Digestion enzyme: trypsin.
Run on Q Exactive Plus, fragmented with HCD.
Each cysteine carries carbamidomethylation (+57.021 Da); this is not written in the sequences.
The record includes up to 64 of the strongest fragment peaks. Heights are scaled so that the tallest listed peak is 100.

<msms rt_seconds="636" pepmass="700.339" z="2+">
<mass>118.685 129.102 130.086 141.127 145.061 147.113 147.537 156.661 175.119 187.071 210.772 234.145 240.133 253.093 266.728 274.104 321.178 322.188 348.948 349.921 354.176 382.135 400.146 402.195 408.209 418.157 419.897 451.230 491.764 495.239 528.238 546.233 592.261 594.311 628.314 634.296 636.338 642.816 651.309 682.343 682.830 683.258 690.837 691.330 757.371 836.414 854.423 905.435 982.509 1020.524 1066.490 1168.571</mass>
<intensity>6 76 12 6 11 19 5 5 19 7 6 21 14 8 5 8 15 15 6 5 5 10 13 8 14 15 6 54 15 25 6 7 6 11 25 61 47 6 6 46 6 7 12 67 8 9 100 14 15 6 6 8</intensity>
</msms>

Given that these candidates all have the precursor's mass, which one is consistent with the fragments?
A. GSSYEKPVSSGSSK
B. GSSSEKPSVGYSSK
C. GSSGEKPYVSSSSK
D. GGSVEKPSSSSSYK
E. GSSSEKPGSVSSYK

C - GSSGEKPYVSSSSK.

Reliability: almost certain, 99%
Interpreted peaks: 147.113 y1 | 234.145 y2 | 321.178 y3 | 408.209 y4 | 495.239 y5 | 594.311 y6 | 757.371 y7 | 854.423 y8 | 982.509 y9 | 491.764 y9²⁺ | 1168.571 y11 | 628.314 y12²⁺ | 145.061 b2 | 418.157 b5 | 905.435 b9 | 129.102 y1-H2O | 130.086 y1-NH3 | 836.414 y8-H2O | 400.146 b5-H2O | 528.238 b6-H2O | 691.330 precursor-H2O²⁺ | 187.071 internal-GE | 274.104 internal-SGE | 402.195 internal-SGEK